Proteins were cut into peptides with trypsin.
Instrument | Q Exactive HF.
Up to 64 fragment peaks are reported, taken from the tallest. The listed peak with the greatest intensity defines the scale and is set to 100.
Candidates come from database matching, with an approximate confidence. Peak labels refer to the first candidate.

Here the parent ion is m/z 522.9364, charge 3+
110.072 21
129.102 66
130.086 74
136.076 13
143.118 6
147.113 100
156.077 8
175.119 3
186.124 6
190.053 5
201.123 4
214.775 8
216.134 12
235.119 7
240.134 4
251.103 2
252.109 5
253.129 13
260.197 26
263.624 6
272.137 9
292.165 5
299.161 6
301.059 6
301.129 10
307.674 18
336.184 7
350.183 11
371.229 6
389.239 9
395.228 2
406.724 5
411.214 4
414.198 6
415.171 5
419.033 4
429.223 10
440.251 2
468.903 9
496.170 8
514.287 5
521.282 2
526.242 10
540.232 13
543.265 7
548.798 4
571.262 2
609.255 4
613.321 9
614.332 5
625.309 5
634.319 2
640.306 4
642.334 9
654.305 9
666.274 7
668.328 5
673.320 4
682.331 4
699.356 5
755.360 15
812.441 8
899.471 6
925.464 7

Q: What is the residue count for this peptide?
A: Peptide length = 13 residues.

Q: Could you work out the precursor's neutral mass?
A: Mass (neutral) 1565.787 Da, computed as (m/z − 1.00728) × 3.

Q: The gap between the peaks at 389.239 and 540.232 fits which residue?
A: The difference is 150.993, which corresponds to cysteine (C) with trioxidation, residue mass 150.994.

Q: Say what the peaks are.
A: {"y1": 147.113, "y2": 260.197, "y3": 389.239, "y4": 540.232, "y5": 668.328, "y6": 755.360, "y8": 925.464, "b2": 292.165, "b3": 429.223, "b4": 543.265, "b4^2+": 272.137, "b5": 642.334, "b6": 699.356, "b6^2+": 350.183, "b7": 812.441, "b7^2+": 406.724, "b8": 899.471, "b9^2+": 514.287, "b11^2+": 654.305, "y1-18": 129.102, "y1-17": 130.086, "y3-18": 371.229, "b3-18": 411.214, "b4-17": 526.242, "b4-17^2+": 263.624, "b5-17": 625.309, "b6-17": 682.331, "internal-LS": 201.123, "internal-SK": 216.134, "internal-HN": 252.109, "internal-YH": 301.129, "internal-YHN": 415.171, "internal-SKC[Trioxidation]E": 496.170, "imm(H)": 110.072, "imm(Y)": 136.076}

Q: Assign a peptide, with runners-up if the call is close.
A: KYHNVGLSKC[Trioxidation]EIK
Confidence: probable, 90%

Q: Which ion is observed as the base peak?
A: The peak at m/z 147.113 is the ion y1, which here means the last residue (K), charge 1+.

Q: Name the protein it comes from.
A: Heterogeneous nuclear ribonucleoprotein D0 (Hnrnpd, Q60668), residues 243 to 255.